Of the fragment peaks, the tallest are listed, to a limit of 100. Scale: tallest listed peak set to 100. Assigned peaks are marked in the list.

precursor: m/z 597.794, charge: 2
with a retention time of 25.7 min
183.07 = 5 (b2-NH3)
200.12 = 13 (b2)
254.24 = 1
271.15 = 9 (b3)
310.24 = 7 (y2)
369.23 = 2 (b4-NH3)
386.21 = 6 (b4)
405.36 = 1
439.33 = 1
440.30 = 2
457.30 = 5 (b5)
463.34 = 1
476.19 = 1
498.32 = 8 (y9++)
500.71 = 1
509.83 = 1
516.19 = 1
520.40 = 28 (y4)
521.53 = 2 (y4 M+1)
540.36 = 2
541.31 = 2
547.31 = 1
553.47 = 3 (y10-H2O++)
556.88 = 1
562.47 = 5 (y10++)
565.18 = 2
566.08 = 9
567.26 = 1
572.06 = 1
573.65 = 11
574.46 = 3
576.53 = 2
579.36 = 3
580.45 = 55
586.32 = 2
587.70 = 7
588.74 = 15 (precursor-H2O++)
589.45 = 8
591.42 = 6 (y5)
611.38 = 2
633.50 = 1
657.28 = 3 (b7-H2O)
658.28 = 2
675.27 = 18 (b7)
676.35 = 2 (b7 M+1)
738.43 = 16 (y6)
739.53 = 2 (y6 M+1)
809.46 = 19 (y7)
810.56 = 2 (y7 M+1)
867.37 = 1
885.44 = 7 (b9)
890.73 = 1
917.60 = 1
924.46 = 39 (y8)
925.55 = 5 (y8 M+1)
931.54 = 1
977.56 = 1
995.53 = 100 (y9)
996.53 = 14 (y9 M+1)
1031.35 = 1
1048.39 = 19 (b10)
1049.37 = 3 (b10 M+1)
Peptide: AQADAM[+15.9949]APIYK - 0.99
Formula: C52H83N13O17S; Calculated monoisotopic mass: 1193.5751 Da; Matched intensity: 73%; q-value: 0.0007; From protein: Membrane protein (BatF92_02180, A0A0P0F000); Organism: Bacteroides thetaiotaomicron; Observed mass: 1193.573 Da; Residues the ladder does not order: P8-I9

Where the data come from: The sample was obtained from Bacteroides thetaiotaomicron. Proteins were subjected to digestion with trypsin. Mass spectrometer LTQ Orbitrap Classic, fragmentation CID. MS2 resolution: low (0.5 m/z tolerance).